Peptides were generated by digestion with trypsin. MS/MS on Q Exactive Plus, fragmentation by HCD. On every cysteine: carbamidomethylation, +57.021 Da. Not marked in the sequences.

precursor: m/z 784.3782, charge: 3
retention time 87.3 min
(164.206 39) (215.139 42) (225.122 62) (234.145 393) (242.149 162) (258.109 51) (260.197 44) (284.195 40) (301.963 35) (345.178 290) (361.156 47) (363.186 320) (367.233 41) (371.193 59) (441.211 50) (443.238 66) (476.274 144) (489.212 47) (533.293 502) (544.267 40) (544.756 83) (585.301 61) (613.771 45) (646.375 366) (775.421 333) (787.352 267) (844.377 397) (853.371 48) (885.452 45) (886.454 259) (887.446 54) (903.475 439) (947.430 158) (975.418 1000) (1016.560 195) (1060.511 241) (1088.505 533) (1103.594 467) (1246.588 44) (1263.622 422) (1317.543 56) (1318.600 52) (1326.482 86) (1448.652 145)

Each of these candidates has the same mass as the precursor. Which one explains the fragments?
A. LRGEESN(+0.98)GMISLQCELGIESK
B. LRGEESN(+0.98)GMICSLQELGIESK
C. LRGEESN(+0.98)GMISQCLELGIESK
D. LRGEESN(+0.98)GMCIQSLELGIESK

B fits best.

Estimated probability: 0.95
Peak assignments: 975.42 (b9+), 1088.51 (b10+), 533.29 (y5+), 1103.59 (y10+), 903.48 (y8+), 1263.62 (y11+), 844.38 (b8+), 234.15 (y2+), 646.38 (y6+), 775.42 (y7+), 363.19 (y3+), 345.18 (y3-H2O+), 787.35 (b7+), 886.45 (y8-NH3+), 1060.51 (a10+), 1016.56 (y9+), 242.15 (internal LQ), 947.43 (a9+), 1448.65 (b13+), 476.27 (y4+), 544.76 (b10++), 443.24 (y8-H2O++), 585.30 (b5+), 371.19 (internal LQE), 1317.54 (b12-H2O+), 258.11 (internal QE), 853.37 (b15++), 361.16 (internal ICS), 489.21 (internal CSLQ), 1246.59 (y11-NH3+), 284.20 (internal LGI)